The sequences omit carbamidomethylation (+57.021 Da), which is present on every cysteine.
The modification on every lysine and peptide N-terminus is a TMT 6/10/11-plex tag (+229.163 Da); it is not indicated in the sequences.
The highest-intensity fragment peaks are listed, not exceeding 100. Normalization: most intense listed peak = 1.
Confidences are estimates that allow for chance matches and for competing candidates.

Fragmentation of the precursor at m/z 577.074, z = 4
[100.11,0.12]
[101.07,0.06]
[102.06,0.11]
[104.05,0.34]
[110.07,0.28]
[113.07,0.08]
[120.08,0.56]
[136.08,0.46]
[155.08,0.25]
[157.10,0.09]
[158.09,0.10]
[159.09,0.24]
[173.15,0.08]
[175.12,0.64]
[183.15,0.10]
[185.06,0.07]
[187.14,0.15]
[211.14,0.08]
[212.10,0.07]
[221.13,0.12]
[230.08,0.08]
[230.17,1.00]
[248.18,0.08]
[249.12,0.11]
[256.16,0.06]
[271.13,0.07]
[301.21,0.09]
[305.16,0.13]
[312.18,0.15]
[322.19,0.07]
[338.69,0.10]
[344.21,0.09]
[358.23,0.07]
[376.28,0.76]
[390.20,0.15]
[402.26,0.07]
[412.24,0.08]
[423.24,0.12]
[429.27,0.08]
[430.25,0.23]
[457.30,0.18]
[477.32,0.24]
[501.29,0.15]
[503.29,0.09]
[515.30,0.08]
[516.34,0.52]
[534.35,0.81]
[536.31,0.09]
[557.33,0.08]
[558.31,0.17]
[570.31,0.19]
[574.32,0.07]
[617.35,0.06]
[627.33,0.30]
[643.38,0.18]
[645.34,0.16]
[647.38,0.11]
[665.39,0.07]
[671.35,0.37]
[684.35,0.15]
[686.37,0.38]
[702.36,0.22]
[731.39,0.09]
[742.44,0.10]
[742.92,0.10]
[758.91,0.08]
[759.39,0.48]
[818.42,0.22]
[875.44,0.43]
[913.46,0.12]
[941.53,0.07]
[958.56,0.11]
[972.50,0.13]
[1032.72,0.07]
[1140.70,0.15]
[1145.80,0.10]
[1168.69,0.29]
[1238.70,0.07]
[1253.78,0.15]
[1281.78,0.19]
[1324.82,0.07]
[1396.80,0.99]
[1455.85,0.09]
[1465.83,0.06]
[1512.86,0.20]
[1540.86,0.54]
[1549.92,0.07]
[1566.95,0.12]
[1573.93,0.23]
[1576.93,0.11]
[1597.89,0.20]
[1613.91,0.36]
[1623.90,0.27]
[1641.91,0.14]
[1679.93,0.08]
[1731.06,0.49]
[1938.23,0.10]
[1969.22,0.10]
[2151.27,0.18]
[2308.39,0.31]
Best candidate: CLANLRPLLDSGTMGTK
Chance of being right: 0.99
Alternative assignments: n/a
Mods: only the fixed ones
Formula: C93[13C]8H175N25[15N]2O29S2
Theoretical neutral mass: 2304.2700 Da
Bonds covered: 7 of 16
Protein: Ubiquitin-like modifier-activating enzyme 6 (UBA6, A0AVT1)
Protein positions: 581-597
Observed mass: 2304.267 Da
Peaks accounted for: 230.17 [intact tag] | 534.35 [y3] | 376.28 [y1] | 516.34 [y3-H2O] | 104.05 [immonium M] | 477.32 [y2] | 390.20 [b1] | 647.38 [y4-H2O] | 958.56 [y16^2] | 503.29 [b2] | 574.32 [b3] | 665.39 [y4]

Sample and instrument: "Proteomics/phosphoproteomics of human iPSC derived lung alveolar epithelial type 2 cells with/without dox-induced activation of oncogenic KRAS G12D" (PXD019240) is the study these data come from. The sample is from Homo sapiens. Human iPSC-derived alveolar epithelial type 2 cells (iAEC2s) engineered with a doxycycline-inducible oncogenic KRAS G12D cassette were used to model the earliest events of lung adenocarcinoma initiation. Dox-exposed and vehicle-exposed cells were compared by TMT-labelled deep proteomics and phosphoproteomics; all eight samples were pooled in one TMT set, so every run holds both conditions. Recorded for this sample: strain: iPSC line with NKX2-1 GFP and SFTPC tdTomato reporters; material: iPSC-derived alveolar epithelial type 2 cells; genotype: doxycycline-inducible KRAS G12D in AAVS1; extract: whole proteome; tmt mix: doxycycline vs vehicle. Proteins were digested with trypsin. Note that the instrument was Q Exactive HF-X. Fragments with a clear isotope pattern were recalculated as singly charged ions.